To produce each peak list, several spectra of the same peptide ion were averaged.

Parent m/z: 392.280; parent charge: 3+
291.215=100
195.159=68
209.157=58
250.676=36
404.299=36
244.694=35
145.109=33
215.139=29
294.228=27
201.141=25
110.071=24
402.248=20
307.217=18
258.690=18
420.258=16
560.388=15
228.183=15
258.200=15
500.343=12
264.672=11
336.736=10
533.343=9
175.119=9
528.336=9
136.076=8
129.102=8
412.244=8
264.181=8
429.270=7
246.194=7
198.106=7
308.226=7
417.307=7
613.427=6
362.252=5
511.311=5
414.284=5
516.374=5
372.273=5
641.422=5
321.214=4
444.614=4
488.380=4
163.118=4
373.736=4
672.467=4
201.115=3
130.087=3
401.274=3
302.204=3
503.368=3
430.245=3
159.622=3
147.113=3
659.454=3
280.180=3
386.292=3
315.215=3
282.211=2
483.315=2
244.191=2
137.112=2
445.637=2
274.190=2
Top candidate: [+144.1021]-K[+144.1021]VVGVIK[+144.1021] (0.99)
Modified residues: an iTRAQ 4-plex tag on the N-terminus, an iTRAQ 4-plex tag on K1 and an iTRAQ 4-plex tag on K7; Chemical formula: C47[13C]9H103N12[15N]3O11; Theoretical neutral mass: 1173.8174 Da; Matched intensity: 37%; Organism: Arabidopsis thaliana
Fragment assignments: [(291.215, "y1"), (404.299, "y2"), (503.368, "y3"), (560.388, "y4"), (659.454, "y5"), (417.307, "b1"), (209.157, "b1 2+"), (516.374, "b2"), (258.690, "b2 2+"), (308.226, "b3 2+"), (672.467, "b4"), (336.736, "b4 2+"), (274.190, "y1-NH3"), (386.292, "y2-H2O"), (488.380, "a2"), (145.109, "whole tag")]

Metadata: Sample organism: Arabidopsis thaliana. Fragmentation type: HCD.